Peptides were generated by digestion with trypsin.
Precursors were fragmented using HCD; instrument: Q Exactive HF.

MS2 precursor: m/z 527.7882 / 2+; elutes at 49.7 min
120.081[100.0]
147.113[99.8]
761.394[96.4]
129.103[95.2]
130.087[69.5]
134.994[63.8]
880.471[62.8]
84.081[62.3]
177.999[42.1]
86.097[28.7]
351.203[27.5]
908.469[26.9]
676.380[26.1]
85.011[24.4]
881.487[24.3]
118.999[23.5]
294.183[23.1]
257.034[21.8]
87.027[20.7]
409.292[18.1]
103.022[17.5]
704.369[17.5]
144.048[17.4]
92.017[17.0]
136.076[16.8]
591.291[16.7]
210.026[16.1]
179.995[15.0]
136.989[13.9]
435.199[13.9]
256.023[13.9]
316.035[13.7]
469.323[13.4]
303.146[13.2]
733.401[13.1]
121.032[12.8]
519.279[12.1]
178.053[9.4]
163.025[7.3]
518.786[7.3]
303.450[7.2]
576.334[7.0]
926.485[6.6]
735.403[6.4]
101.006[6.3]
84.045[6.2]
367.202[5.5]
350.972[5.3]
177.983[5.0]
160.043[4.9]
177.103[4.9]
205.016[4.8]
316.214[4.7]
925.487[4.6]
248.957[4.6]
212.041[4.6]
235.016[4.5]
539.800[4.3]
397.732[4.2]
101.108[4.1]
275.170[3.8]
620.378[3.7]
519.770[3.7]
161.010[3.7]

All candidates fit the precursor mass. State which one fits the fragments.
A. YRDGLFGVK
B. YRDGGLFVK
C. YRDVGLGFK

C fits best. How many b and y ions does each candidate match? 5 for A, 5 for B and 10 for C.

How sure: firm, 99%
Annotation: {"y1": 147.11, "y2": 294.18, "y3": 351.20, "y6": 620.38, "y7": 735.40, "b3": 435.20, "b5": 591.29, "b6": 704.37, "b7": 761.39, "b8": 908.47, "y1-H2O": 129.10, "y1-NH3": 130.09, "b2-NH3": 303.15, "a6": 676.38, "a7": 733.40, "a8": 880.47, "precursor-H2O²⁺": 518.79, "precursor-NH3²⁺": 519.28, "Imm-K-NH3": 84.08, "Imm-L/I": 86.10, "Imm-K": 101.11, "Imm-F": 120.08, "Imm-Y": 136.08}